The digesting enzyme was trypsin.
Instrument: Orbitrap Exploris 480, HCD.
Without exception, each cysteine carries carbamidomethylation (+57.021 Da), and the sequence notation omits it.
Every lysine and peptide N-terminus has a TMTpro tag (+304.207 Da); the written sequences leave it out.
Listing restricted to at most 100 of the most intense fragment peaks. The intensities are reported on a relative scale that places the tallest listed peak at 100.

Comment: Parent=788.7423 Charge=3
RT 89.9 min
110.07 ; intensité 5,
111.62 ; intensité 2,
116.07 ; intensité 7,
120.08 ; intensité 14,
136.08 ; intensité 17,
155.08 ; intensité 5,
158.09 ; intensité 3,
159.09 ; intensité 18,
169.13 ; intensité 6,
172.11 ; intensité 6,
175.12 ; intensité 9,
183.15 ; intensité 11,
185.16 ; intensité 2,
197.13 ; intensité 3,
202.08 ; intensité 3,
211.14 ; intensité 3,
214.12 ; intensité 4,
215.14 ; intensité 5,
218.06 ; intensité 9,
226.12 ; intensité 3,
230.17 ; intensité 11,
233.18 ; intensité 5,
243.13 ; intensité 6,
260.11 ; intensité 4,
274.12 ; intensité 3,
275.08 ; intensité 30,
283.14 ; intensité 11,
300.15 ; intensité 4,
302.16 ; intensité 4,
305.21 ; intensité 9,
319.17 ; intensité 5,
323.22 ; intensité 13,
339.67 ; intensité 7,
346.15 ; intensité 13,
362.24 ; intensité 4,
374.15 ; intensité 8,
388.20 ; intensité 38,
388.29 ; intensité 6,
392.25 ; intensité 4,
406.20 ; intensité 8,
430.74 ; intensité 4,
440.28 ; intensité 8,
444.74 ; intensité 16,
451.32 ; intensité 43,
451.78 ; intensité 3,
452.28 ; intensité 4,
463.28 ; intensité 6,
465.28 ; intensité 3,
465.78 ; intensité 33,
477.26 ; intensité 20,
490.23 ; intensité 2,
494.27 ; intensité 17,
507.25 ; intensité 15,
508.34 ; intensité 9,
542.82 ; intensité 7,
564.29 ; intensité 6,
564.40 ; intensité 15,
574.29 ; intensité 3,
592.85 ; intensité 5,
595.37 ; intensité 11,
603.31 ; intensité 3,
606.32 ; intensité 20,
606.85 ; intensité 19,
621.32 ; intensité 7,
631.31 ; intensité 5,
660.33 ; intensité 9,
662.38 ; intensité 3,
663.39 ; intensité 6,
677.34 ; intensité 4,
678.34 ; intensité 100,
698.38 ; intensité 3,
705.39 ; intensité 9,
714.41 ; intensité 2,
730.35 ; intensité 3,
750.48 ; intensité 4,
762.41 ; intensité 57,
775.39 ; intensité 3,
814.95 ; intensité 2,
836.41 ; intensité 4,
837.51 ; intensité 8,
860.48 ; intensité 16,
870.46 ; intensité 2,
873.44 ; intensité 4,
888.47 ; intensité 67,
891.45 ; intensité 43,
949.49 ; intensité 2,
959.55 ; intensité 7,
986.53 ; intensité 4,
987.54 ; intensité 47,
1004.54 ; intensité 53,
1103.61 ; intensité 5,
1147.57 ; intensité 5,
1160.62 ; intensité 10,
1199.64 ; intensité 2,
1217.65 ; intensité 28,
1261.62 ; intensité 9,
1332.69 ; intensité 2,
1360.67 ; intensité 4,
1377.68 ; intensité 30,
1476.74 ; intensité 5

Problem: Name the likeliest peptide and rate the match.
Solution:
* GDSGGPLVCGGVLEGVVTSGSR: 99%

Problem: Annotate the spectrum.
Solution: {"y1": 175.12, "y3": 319.17, "y4": 406.20, "y5": 507.25, "y6": 606.32, "y7": 705.39, "y8": 762.41, "y9": 891.45, "y10": 1004.54, "y11": 1103.61, "y12": 1160.62, "y13": 1217.65, "y14": 1377.68, "y15": 1476.74, "b1": 362.24, "b2": 477.26, "b3": 564.29, "b4": 621.32, "b5": 678.34, "b6": 775.39, "b7": 888.47, "b8": 987.54, "b9": 1147.57, "b11": 1261.62, "b12": 1360.67, "y1-NH3": 158.09, "y5-NH3": 490.23, "y9-H2O": 873.44, "y13-H2O": 1199.64, "b4-H2O": 603.31, "b5-H2O": 660.33, "b7-H2O": 870.46, "a7": 860.48, "a8": 959.55, "a12": 1332.69, "internal-GP": 155.08, "internal-PL-CO": 183.15, "internal-SGG": 202.08, "internal-PL": 211.14, "internal-GGV": 214.12, "internal-LE-CO": 215.14, "internal-CG": 218.06, "internal-LE": 243.13, "internal-VC": 260.11, "internal-CGG": 275.08, "internal-LEG": 300.15, "internal-VCGG": 374.15, "tag ion": 305.21}

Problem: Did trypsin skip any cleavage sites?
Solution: None.